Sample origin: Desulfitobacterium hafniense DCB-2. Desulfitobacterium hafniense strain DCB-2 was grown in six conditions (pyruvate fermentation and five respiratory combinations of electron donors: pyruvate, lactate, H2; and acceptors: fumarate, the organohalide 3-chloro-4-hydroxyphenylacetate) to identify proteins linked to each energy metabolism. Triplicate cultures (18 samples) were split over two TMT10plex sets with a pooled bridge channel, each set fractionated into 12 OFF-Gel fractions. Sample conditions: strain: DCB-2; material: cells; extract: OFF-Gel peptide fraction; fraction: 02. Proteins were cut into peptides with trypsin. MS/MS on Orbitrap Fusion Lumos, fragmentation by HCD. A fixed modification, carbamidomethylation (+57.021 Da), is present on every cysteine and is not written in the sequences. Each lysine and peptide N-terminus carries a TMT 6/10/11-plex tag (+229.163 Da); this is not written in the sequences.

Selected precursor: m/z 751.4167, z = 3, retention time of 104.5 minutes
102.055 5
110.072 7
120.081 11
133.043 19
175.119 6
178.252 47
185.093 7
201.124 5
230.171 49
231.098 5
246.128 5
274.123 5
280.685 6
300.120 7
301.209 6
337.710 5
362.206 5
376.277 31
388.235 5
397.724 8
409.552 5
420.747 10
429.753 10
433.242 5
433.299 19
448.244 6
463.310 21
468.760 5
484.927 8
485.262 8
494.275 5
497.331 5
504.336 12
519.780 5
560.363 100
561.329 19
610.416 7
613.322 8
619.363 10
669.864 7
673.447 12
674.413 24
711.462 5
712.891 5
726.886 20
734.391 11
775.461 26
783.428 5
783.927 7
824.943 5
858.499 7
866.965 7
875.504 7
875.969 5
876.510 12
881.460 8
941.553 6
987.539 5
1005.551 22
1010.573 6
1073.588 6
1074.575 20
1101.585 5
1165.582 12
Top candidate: AM(+15.99)LLTTECLVSDIPSK, 99%
Precursor mass error: +3.3 ppm
Cleavages seen: 13 of 15
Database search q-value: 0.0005
Taxon: Desulfitobacterium hafniense
Residues the ladder does not order: L9-V10, S11-D12
Ion assignments: 102.06 imm. E; 133.04 imm. C(cam); 185.09 int PS; 230.17 cleaved tag; 231.10 int TE; 246.13 int CL-CO; 274.12 int CL; 280.69 y3^2; 301.21 b1; 376.28 y1; 448.24 b2; 463.31 y2; 497.33 b3-CH4SO; 560.36 y3; 561.33 b3; 610.42 b4-CH4SO; 673.45 y4; 674.41 b4; 711.46 b5-CH4SO; 775.46 b5; 858.50 b6-H2O; 875.50 y6; 876.51 b6; 941.55 b7-CH4SO; 987.54 b7-H2O; 1005.55 b7; 1101.59 b8-CH4SO; 1165.58 b8